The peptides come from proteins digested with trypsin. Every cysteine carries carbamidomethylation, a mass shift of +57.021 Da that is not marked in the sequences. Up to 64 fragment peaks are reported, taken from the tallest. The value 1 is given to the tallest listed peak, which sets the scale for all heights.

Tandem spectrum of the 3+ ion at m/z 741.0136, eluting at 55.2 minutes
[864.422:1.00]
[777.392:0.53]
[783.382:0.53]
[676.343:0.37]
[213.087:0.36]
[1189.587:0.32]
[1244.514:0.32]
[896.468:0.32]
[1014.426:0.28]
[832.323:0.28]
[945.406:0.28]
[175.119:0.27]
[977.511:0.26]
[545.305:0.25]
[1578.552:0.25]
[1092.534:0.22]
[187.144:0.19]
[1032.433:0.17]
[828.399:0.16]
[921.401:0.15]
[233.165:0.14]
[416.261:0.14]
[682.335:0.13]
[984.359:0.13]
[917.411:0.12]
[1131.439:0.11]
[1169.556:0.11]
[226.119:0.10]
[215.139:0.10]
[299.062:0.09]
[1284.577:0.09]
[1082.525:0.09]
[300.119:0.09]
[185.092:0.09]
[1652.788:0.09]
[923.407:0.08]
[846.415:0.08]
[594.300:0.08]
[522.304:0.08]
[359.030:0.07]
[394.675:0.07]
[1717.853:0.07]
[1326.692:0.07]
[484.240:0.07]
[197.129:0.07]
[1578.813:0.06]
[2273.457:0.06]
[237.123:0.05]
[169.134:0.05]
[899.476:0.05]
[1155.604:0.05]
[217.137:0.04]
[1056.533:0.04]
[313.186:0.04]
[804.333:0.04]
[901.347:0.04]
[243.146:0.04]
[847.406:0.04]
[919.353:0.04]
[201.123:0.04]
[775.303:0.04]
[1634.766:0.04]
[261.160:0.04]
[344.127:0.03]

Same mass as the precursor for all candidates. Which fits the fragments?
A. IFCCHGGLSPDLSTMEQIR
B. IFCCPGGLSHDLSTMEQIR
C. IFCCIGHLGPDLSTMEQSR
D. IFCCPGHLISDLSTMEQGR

Pick A, IFCCHGGLSPDLSTMEQIR. How many b and y ions match? 15 for A, 10 for B, 2 for C and 2 for D.

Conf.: 99%
Peak identities: {"y1": 175.12, "int(SP)": 185.09, "int(LS)": 201.12, "int(PD)": 213.09, "a2": 233.17, "b2-H2O": 243.15, "b2": 261.16, "int(SPD)": 300.12, "y3": 416.26, "y4": 545.31, "y5": 676.34, "b6": 775.30, "y6": 777.39, "a7": 804.33, "b7": 832.32, "y7-H2O": 846.42, "y7-NH3": 847.41, "y7": 864.42, "a8": 917.41, "b8": 945.41, "y8": 977.51, "b9-H2O": 1014.43, "b9": 1032.43, "y9": 1092.53, "y10": 1189.59, "b11": 1244.51}
Likely co-fragmented peptide: LTINKPGTLDSGEITCFVTR/3 at m/z 741.39, with b2 215.14, y4 522.30, y5 682.34, y6 783.38, y7 896.47, y9 1082.53, y10 1169.56, b13 1326.69, y15 1652.79